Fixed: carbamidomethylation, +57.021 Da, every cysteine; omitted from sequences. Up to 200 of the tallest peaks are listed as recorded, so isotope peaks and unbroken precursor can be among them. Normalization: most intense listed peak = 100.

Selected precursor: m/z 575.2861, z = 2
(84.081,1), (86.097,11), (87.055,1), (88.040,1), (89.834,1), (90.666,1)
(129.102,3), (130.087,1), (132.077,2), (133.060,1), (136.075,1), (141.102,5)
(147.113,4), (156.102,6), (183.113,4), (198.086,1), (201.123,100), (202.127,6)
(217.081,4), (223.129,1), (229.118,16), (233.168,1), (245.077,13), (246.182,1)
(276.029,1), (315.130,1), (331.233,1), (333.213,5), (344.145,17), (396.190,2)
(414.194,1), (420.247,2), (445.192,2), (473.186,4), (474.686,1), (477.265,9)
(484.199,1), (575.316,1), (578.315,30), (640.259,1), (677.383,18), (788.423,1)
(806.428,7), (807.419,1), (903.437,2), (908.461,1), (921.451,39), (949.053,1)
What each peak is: 84.081 imm(K-NH3), 86.097 imm(L/I), 88.040 a1, 129.102 y1-H2O, 130.087 y1-NH3, 147.113 y1, 201.123 a2, 202.127 a2 13C, 217.081 internal DE-CO, 229.118 b2, 245.077 internal DE, 246.182 y2, 333.213 y3, 344.145 b3, 420.247 y4, 445.192 a4, 473.186 b4, 477.265 y5, 578.315 y6, 677.383 y7, 788.423 y8-H2O, 806.428 y8, 903.437 y9-H2O, 921.451 y9
Proposed peptides:
* DIDEVTGSSVK (prob. 0.99)
Molecular formula: C47H80N12O21
Calculated monoisotopic mass: 1148.5561 Da
Error: +1.3 ppm
Intensity explained: 89%
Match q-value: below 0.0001
Taxon: Verticillium dahliae

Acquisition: Sample from Verticillium dahliae JR2. Experimental condition: strain: JR2; material: mycelium; medium: potato dextrose medium; time: 72 h growth; extract: GFP-Trap affinity pull-down. Protease for the digest: trypsin. For these measurements the instrument was Q Exactive HF. Processing: isotope clusters collapsed and converted to charge 1; other peaks left as measured.